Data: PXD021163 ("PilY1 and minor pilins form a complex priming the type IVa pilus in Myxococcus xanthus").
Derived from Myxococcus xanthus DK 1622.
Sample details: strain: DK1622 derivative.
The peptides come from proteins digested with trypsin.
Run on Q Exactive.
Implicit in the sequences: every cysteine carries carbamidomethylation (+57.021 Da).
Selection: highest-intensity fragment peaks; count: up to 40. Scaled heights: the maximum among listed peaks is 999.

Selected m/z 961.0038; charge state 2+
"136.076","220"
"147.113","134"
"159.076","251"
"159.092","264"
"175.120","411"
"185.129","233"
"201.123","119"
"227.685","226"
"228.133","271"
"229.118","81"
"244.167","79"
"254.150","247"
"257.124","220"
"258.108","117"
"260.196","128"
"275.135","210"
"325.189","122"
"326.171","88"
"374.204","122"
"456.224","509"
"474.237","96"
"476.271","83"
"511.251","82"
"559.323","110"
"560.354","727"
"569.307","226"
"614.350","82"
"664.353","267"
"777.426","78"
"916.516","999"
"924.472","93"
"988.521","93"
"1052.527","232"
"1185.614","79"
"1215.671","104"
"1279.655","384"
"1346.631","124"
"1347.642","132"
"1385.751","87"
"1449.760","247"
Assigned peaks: 147.11 is y1 | 260.20 is y2 | 476.27 is y4 | 664.35 is y6 | 777.43 is y7 | 924.47 is y8 | 1052.53 is y9 | 1279.66 is y11 | 1449.76 is y13 | 185.13 is b2 | 254.15 is b3-H2O | 325.19 is b4-H2O | 511.25 is b6-H2O | 244.17 is a3 | 258.11 is int(AEG)
First choice: ALSAEGINIQM[+15.9949]ISTSEIK, probability 99%
Mods: oxidation on M11
Calculated mass: 1919.9874 Da
Precursor mass error: +2.9 ppm
Matched intensity: 30%
Bond coverage: 10 of 17